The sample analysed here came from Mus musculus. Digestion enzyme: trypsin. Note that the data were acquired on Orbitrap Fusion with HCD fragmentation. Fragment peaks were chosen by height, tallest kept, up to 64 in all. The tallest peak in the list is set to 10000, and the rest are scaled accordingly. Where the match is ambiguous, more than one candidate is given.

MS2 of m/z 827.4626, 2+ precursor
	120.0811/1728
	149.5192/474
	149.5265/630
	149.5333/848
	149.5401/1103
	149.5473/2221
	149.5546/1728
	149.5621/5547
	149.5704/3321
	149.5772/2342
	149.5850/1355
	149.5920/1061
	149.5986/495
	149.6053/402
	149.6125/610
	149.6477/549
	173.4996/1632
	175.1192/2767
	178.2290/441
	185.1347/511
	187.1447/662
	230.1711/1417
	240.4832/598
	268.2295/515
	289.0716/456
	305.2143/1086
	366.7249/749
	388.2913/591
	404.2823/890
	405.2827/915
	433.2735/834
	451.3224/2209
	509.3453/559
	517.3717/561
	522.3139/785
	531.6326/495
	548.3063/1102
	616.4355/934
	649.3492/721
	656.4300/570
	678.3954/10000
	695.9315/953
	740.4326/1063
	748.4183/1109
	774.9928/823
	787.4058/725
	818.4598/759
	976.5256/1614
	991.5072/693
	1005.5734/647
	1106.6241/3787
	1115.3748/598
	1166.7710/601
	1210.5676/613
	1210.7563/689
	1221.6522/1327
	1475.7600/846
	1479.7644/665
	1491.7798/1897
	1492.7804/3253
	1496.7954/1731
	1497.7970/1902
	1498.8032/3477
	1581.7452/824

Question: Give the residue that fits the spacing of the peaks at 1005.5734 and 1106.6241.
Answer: Gap: 101.0507 | Match: threonine (T) | Residue mass: 101.0477

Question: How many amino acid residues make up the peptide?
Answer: Its length is 12 residues.

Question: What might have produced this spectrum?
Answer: [TMTpro]-QDTVIDGSFIVR
Conf.: 0.99

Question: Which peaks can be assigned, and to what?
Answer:
678.3954	y6
1106.6241	y10
175.1192	y1
120.0811	immonium F
976.5256	b6
1221.6522	y11
748.4183	b4
548.3063	b2
305.2143	whole tag
405.2827	a1
433.2735	b1
818.4598	precursor-H2O^2
649.3492	b3
1005.5734	y9